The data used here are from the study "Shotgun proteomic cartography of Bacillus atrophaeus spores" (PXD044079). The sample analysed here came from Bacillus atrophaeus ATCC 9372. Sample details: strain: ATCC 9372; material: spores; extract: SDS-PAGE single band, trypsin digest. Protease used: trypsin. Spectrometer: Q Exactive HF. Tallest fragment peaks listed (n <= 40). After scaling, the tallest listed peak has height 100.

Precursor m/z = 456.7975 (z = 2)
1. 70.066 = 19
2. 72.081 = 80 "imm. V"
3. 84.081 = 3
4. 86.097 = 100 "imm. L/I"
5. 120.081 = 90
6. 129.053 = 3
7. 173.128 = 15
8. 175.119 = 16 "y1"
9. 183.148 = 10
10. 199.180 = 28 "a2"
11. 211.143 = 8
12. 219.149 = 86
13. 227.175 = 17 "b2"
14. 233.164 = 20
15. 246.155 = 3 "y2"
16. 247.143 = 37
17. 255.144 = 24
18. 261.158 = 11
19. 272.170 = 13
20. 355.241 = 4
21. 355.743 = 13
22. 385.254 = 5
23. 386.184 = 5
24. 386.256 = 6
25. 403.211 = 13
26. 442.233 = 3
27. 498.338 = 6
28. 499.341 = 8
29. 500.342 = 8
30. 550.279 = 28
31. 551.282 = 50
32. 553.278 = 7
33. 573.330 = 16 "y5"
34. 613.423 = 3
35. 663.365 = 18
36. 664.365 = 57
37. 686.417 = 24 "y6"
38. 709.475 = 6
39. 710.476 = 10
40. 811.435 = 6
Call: ILIDVLAR (confident, 98%)
Elemental formula: C42H77N11O11; Error: +0.0 ppm; Explained intensity: 32%; Backbone bonds with an ion: 4 of 7; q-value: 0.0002; Measured neutral mass: 911.580 Da; Stretches of unproven order: D4-L6